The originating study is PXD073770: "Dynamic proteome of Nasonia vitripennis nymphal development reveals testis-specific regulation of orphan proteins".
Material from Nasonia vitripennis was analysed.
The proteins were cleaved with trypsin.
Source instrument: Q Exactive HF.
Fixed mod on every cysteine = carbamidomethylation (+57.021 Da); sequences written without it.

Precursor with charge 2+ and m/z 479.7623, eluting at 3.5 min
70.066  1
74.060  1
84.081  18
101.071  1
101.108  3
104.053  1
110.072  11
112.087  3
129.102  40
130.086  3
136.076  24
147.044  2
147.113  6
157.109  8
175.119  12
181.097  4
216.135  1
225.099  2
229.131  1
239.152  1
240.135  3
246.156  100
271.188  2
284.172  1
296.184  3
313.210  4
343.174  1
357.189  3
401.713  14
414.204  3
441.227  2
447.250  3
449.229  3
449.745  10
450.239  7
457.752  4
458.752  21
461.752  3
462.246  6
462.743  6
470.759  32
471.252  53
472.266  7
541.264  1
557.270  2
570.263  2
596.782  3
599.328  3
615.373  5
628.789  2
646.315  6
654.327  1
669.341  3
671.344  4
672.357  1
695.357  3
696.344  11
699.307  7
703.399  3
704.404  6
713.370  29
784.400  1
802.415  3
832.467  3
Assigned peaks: 70.066 (Imm-P) | 74.060 (Imm-T) | 112.087 (Imm-R-NH3) | 157.109 (y1-H2O) | 175.119 (y1) | 229.131 (y2-NH3) | 246.156 (y2) | 296.184 (b2-NH3) | 313.210 (b2) | 343.174 (y3-H2O) | 357.189 (b6++) | 401.713 (y7++) | 470.759 (parent-H2O++) | 471.252 (parent-NH3++) | 646.315 (y6) | 695.357 (b6-H2O) | 696.344 (b6-NH3) | 713.370 (b6) | 784.400 (b7) | 802.415 (y7)
Matches: {"RRPSTDAR": "95%"}
PTMs: none | Error: -0.4 ppm | Bond coverage: 4 of 7 | Stretches of unproven order: P3-D6